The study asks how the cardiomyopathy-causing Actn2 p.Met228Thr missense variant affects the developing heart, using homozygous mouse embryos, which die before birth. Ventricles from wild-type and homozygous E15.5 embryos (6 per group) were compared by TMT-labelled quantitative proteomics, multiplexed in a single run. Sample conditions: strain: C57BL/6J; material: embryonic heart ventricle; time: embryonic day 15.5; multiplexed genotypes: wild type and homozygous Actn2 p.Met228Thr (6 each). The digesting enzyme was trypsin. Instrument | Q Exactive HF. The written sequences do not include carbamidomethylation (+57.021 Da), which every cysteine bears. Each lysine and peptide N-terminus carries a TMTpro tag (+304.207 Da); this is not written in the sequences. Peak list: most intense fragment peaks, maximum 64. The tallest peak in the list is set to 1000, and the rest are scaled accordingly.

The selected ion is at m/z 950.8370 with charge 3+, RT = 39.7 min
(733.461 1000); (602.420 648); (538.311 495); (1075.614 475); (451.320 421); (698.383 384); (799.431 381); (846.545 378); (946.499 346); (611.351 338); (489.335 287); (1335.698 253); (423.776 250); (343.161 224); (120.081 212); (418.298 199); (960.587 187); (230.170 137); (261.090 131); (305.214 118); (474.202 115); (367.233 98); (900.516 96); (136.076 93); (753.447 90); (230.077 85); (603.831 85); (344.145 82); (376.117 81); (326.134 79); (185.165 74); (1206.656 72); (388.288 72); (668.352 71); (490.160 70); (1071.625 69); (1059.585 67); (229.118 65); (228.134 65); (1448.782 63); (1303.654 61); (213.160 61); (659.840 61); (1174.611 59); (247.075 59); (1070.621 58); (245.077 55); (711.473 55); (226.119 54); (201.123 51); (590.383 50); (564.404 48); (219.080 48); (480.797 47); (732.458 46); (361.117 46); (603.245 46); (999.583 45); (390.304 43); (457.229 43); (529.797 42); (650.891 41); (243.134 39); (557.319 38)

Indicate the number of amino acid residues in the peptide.
The peptide has 19 residues.

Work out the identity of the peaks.
451.320 y1, 611.351 y2, 698.383 y3, 799.431 y4, 946.499 y5, 1059.585 y6, 1174.611 y7, 1303.654 y8, 418.298 b1, 489.335 b2, 602.420 b3, 733.461 b4, 846.545 b5, 960.587 b6, 1075.614 b7, 1206.656 b8, 1335.698 b9, 1448.782 b10, 390.304 a1, 185.165 int LV-28, 201.123 int VE-28, 213.160 int LV, 219.080 int DM-28, 228.134 int LN, 229.118 int VE, 230.077 int ND, 243.134 int EL, 245.077 int ED, 247.075 int DM, 261.090 int ME, 326.134 int VED-18, 343.161 int LND, 344.145 int VED, 361.117 int NDM, 376.117 int DME, 457.229 int LVED, 474.202 int MLND, 490.160 int NDME, 120.081 Imm-F, 305.214 whole tag

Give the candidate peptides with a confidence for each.
LALMLNDMELVEDIFTSCK
Chance of being right: 0.99
Probable co-eluting peptide: ALTYFVALPGVGVSMLNVFLK (3+), giving 564.404 y2, 590.383 b3, 711.473 y3, 753.447 b4, 900.516 b5, 999.583 b6, 1070.621 b7